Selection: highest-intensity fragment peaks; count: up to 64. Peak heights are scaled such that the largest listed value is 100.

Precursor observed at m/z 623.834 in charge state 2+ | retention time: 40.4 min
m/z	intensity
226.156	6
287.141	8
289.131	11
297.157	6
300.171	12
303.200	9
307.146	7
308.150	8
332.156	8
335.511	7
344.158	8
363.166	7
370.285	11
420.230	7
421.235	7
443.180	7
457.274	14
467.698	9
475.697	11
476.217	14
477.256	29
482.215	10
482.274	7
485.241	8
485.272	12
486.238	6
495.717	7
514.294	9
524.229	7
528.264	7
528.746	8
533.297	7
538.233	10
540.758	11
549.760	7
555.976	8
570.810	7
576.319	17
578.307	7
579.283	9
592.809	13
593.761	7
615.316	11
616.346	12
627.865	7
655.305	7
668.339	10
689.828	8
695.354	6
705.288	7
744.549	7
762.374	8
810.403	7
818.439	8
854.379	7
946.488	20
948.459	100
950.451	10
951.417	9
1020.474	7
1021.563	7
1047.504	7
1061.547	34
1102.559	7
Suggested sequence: (+57.02)-KLGEWVGLC(+57.02)K (0.90)
Modified residues: carbamidomethylation on the N-terminus and carbamidomethylation on C9 | Calculated mass: 1245.6540 Da | Intensity explained: 35% | Bonds covered: 7 of 9 | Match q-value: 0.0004 | From protein: Small ribosomal subunit protein eS12 (RPS12, P25398) | Precursor neutral mass: 1245.653 Da
Identified fragments: 948.459 is y(8), 1061.547 is y(9), 477.256 is y(4), 576.319 is y(5), 485.272 is b(4), 289.131 is y(2)-H2O, 615.316 is precursor-NH3++, 810.403 is b(7)-NH3, 307.146 is y(2), 420.230 is y(3), 486.238 is internal LGEW

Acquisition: The sample was taken from Homo sapiens. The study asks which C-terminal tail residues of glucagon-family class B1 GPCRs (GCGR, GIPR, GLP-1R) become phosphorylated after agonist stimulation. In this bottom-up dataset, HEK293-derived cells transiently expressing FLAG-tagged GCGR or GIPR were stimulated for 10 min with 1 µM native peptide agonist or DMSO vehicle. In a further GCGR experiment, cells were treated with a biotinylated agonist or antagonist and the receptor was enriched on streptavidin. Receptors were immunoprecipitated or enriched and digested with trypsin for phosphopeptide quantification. Sample details: strain: FreeStyle 293-F; material: cells; treatment: vehicle (DMSO); time: 10 min. Protein digestion was performed with trypsin.